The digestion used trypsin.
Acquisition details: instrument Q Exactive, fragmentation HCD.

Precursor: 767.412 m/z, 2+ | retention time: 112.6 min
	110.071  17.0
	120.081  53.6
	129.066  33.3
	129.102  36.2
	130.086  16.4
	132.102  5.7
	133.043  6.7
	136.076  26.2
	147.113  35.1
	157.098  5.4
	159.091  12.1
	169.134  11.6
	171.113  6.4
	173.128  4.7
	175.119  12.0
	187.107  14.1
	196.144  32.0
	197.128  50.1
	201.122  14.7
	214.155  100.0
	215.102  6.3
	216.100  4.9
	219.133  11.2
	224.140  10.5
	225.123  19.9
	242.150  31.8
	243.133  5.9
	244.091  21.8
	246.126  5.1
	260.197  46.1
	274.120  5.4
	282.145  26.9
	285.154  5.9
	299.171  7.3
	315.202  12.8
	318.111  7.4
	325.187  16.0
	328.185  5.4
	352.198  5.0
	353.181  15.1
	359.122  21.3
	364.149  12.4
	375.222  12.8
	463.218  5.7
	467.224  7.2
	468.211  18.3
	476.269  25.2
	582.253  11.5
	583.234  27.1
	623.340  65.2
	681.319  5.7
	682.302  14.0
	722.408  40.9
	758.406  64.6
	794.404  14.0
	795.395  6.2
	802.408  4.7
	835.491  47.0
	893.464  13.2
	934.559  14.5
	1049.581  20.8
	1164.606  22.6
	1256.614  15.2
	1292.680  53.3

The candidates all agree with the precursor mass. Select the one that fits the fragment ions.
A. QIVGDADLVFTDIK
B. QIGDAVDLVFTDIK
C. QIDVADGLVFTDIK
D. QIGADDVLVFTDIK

D (QIGADDVLVFTDIK). The counts of b and y ions that match are 9 for A, 11 for B, 9 for C and 13 for D.

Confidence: 0.99
Peak assignments:
147.113  y1
260.197  y2
375.222  y3
476.269  y4
623.340  y5
722.408  y6
835.491  y7
934.559  y8
1049.581  y9
1164.606  y10
1292.680  y12
242.150  b2
299.171  b3
129.102  y1-H2O
130.086  y1-NH3
224.140  b2-H2O
225.123  b2-NH3
282.145  b3-NH3
352.198  b4-H2O
353.181  b4-NH3
467.224  b5-H2O
468.211  b5-NH3
582.253  b6-H2O
583.234  b6-NH3
681.319  b7-H2O
682.302  b7-NH3
794.404  b8-H2O
795.395  b8-NH3
893.464  b9-H2O
1256.614  b12-H2O
214.155  a2
758.406  precursor-H2O++
129.066  int GA
171.113  int IG
187.107  int DV-CO
215.102  int DV
244.091  int GAD
328.185  int DVL
359.122  int GADD
364.149  int FTD
463.218  int VFTD
120.081  immonium F